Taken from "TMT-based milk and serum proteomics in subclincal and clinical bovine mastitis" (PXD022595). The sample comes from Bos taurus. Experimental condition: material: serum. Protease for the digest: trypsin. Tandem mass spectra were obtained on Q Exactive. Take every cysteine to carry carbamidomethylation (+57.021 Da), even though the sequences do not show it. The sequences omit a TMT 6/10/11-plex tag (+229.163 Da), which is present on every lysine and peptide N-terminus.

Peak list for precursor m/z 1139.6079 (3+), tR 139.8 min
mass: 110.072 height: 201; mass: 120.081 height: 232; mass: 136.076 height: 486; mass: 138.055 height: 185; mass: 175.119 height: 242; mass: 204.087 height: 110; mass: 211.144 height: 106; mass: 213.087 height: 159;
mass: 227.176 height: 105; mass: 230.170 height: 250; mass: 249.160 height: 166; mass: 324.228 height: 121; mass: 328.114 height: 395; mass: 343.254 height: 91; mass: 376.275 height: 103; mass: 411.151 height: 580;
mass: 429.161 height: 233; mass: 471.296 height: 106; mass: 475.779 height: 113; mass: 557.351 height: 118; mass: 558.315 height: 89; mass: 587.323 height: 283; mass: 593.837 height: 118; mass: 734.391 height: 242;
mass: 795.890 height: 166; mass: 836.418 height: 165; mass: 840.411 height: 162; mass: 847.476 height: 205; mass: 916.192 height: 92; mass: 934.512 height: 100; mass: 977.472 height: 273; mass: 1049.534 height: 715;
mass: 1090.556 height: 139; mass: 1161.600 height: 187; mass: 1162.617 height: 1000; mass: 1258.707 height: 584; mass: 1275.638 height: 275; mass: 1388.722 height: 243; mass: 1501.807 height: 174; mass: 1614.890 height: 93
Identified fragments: 110.07 (H immonium) | 120.08 (F immonium) | 175.12 (y1) | 211.14 (internal LP) | 213.09 (internal PD) | 227.18 (internal LL) | 230.17 (cleaved tag) | 328.11 (internal PDD) | 343.25 (b1) | 429.16 (internal PDDT) | 587.32 (b3) | 734.39 (b4) | 840.41 (y6) | 847.48 (b5) | 934.51 (b6) | 977.47 (y7) | 1049.53 (b7) | 1090.56 (y8) | 1161.60 (y9) | 1162.62 (b8) | 1275.64 (y10) | 1388.72 (y11) | 1501.81 (y12) | 1614.89 (y13)
Leading candidate: IEDFLSDLPDDTVLLLLNAIHFQGFWR (0.99)
PTMs: only the fixed ones; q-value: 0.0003; Order not shown by the fragments: E2-D3, P9-L14, F22-W26